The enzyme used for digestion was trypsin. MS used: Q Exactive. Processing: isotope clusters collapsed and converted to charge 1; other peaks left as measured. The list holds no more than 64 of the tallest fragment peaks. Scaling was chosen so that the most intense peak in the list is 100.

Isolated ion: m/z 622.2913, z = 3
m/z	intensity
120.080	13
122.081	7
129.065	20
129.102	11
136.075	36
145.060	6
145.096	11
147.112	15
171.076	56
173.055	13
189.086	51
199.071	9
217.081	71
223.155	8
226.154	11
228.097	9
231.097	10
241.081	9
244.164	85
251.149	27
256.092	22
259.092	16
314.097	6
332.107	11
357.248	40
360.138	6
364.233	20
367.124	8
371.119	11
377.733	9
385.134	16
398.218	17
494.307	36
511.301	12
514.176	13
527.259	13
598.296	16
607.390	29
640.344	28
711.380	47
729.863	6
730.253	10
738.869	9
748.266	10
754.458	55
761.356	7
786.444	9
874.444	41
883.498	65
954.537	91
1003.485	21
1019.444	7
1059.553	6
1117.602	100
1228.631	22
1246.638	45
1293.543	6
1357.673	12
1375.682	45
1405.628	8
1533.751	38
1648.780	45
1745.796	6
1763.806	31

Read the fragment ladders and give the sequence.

Precursor m/z 622.2913 at 3+ works out to 1863.852 Da neutral mass.

y series, read from the C-terminus, starting from water plus a proton (19.018):
y1 147.112: +128.094 = K
y2 244.164: +97.052 = P
y3 357.248: +113.084 = L/I
y4 494.307: +137.059 = H
y5 607.390: +113.083 = L/I
y6 754.458: +147.068 = F
y7 883.498: +129.040 = E
y8 954.537: +71.039 = A
y9 1117.602: +163.065 = Y
y10 1246.638: +129.036 = E
y11 1375.682: +129.044 = E
y13 1533.751: +158.069 = a gap (could be A + S, or G + T, in either order)
y14 1648.780: +115.029 = D
y15 1763.806: +115.026 = D
Gap between the last y ion and the whole peptide (MH+): 101.05 = T

b series, N-terminal residue first, counted from a proton (1.007):
b2 217.081: +216.074 = a gap (could be C + L/I, or D + T, or E + S, in either order)
b3 332.107: +115.026 = D
b 748.266: +416.159 = residues not identified by this step

Sequence with mass gaps: TDD[158.069 Da]EEYAEFLHLPK. L is written for L/I.

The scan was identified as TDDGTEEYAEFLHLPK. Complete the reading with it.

GT accounts for the 158.069 gap (calc. 158.069).
Whole peptide: calculated 1863.853 Da, measured 1863.852.

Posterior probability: 0.99
Peak assignments: 147.112 (y1); 244.164 (y2); 357.248 (y3); 494.307 (y4); 607.390 (y5); 754.458 (y6); 377.733 (y6^2+); 883.498 (y7); 954.537 (y8); 1117.602 (y9); 1246.638 (y10); 1375.682 (y11); 738.869 (y12^2+); 1533.751 (y13); 1648.780 (y14); 1763.806 (y15); 217.081 (b2); 332.107 (b3); 748.266 (b7); 129.102 (y1-H2O); 226.154 (y2-H2O); 1228.631 (y10-H2O); 1357.673 (y11-H2O); 729.863 (y12-H2O^2+); 1745.796 (y15-H2O); 199.071 (b2-H2O); 314.097 (b3-H2O); 371.119 (b4-H2O); 730.253 (b7-H2O); 189.086 (a2); 145.060 (int. DG-CO); 173.055 (int. DG); 223.155 (int. LH-CO); 231.097 (int. TE); 241.081 (int. EE-H2O); 251.149 (int. LH); 259.092 (int. EE); 360.138 (int. TEE); 364.233 (int. LHL); 398.218 (int. FLH); 511.301 (int. FLHL); 527.259 (int. EFLH); 120.080 (immonium F); 136.075 (immonium Y)